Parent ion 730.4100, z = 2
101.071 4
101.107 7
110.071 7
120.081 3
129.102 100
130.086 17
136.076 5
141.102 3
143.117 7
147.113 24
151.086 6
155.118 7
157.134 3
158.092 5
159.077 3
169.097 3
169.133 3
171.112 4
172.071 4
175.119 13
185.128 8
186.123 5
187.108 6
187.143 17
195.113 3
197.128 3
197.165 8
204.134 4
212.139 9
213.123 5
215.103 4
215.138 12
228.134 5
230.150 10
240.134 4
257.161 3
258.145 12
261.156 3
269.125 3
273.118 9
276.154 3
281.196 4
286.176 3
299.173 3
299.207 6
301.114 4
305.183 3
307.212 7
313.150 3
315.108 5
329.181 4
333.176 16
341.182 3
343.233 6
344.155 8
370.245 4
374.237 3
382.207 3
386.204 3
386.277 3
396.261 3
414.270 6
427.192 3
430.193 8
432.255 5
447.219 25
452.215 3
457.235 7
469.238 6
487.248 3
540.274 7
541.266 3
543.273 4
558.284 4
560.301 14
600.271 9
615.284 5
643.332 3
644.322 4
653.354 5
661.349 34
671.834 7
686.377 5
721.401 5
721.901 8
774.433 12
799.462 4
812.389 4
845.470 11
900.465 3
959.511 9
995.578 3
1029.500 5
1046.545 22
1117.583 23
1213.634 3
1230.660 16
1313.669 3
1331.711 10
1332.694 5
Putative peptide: KTIASNAITINGEK (firm, 99%)
Modifications: none; Mass error: +0.8 ppm; Backbone bonds with an ion: 13 of 13; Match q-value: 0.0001; Protein: Tyrosine--tRNA ligase (tyrS, P0AGK0); Position in protein: 377-390; Measured neutral mass: 1458.805 Da; Order not fixed by the main ion series: none
Ions assigned: [(147.113, "y(1)+ +K"), (276.154, "y(2)+ +E"), (333.176, "y(3)+ +G"), (447.219, "y(4)+ +N"), (560.301, "y(5)+ +I"), (661.349, "y(6)+ +T"), (774.433, "y(7)+ +I"), (845.470, "y(8)+ +A"), (959.511, "y(9)+ +N"), (1046.545, "y(10)+ +S"), (1117.583, "y(11)+ +A"), (1230.660, "y(12)+ +I"), (1331.711, "y(13)+ +T"), (230.150, "b(2)+ +KT"), (343.233, "b(3)+ +I"), (414.270, "b(4)+ +A"), (686.377, "b(7)+ +SNA"), (799.462, "b(8)+ +I"), (129.102, "y(1)-H2O+"), (130.086, "y(1)-NH3+"), (258.145, "y(2)-H2O+"), (430.193, "y(4)-NH3+"), (543.273, "y(5)-NH3+"), (644.322, "y(6)-NH3+"), (1213.634, "y(12)-NH3+"), (212.139, "b(2)-H2O+"), (213.123, "b(2)-NH3+"), (396.261, "b(4)-H2O+"), (995.578, "b(10)-H2O+"), (101.107, "a(1)+"), (386.277, "a(4)+"), (721.401, "precursor-H2O++"), (721.901, "precursor-NH3++"), (157.134, "internal IA-CO"), (159.077, "internal AS"), (172.071, "internal NG"), (185.128, "internal IA"), (187.143, "internal TI-CO"), (197.128, "internal TI-H2O"), (215.138, "internal TI"), (228.134, "internal IN"), (273.118, "internal ASN"), (286.176, "internal TIA"), (301.114, "internal NGE"), (329.181, "internal TIN"), (344.155, "internal ASNA"), (386.204, "internal IASN")]

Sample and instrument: The sample was prepared from Escherichia coli. The proteins underwent trypsin digestion. The mass spectrometer used was Q Exactive, with HCD as the fragmentation method.